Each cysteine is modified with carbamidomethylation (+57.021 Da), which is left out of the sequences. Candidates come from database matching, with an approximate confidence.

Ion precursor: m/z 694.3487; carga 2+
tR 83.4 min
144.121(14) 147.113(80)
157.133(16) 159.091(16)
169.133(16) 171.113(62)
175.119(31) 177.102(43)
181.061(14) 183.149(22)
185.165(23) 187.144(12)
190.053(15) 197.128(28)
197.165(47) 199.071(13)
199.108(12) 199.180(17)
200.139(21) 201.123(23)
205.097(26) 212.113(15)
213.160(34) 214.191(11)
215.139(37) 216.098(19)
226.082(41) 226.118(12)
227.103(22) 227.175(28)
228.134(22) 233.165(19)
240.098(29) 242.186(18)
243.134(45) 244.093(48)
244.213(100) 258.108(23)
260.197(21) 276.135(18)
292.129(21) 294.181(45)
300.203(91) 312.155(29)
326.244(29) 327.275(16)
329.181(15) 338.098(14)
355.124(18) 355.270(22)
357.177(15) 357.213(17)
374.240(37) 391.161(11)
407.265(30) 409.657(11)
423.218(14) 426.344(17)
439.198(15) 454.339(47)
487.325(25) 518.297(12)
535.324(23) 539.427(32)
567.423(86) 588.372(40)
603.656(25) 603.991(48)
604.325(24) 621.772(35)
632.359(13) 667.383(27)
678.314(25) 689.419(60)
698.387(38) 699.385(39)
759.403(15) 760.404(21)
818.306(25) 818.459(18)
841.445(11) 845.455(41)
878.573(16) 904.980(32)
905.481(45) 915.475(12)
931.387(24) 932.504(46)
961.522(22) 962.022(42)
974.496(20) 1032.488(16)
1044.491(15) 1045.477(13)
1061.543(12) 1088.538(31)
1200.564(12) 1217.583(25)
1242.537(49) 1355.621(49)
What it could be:
  GIENEFYQLFK (very likely)
Modified residues: none
Calculated monoisotopic mass: 1386.6820 Da
Matched intensity: 15%
Bond coverage: 9 of 10
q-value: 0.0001
Source protein: Uncharacterized protein (EHI_092360, C4LUZ9)
Organism: Entamoeba histolytica
Observed mass: 1386.683 Da
Residues whose order the peaks leave open: G1-I2
Identified fragments: y1 = 147.11, b2 = 171.11, y2 = 294.18, y3 = 407.27, y4-NH3 = 518.30, y4 = 535.32, y5 = 698.39, y6 = 845.46, y7 = 974.50, y8 = 1088.54, y9-NH3 = 1200.56, y9 = 1217.58

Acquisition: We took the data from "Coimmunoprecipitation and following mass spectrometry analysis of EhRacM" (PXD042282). Sample: Entamoeba histolytica HM-1:IMSS. Sample conditions: strain: HM-1:IMSS; material: trophozoites; genotype: empty vector (pEhEx-HA mock); treatment: DSP crosslinking; medium: BIS medium; extract: anti-HA co-immunoprecipitation eluate. Protein cleavage by trypsin. Tandem mass spectra were obtained on Orbitrap Fusion Lumos.